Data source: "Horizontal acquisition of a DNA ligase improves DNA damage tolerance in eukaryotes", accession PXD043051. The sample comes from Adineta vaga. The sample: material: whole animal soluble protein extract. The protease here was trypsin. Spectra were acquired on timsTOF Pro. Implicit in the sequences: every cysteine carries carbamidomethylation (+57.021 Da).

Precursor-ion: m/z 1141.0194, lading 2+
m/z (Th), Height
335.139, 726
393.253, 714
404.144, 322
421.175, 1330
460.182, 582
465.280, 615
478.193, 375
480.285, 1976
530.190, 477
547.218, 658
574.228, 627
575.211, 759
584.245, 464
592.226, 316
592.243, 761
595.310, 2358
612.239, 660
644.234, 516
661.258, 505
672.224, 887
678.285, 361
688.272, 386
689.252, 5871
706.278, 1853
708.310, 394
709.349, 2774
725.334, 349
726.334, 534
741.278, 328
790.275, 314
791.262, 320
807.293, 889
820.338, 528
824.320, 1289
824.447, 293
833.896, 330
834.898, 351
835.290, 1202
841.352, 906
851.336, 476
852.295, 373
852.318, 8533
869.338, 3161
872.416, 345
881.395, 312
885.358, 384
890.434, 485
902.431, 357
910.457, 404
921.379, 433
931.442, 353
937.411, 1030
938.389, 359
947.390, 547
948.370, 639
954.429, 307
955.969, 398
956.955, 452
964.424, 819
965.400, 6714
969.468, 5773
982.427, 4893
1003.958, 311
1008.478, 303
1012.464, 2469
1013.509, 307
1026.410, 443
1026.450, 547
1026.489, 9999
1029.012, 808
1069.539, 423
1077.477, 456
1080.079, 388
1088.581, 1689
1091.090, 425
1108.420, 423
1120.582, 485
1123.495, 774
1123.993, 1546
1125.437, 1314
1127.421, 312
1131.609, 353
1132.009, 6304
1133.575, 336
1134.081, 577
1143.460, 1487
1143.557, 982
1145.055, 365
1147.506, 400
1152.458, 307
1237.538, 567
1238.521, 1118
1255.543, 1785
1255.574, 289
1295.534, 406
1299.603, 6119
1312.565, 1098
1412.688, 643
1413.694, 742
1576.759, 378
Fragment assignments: 393.25: y3 +FVK; 480.29: y4 +S; 595.31: y5 +D; 709.35: y6 +N; 872.42: y7 +Y; 969.47: y8 +P; 1026.49: y9 +G; 1299.60: y11 +CL; 1412.69: y12 +I; 902.43: y15++ +NNY; 1012.46: y17++ +YG; 1255.57: b10; 1008.48: y9-H2O; 1003.96: y17-NH3++; 1413.69: y12 13C
Candidate: KEYGNNYICLGPYNDSFVK
Probability correct: 0.90
PTMs: only the fixed ones; Elemental formula: C103H149N25O32S; Intensity explained: 29%; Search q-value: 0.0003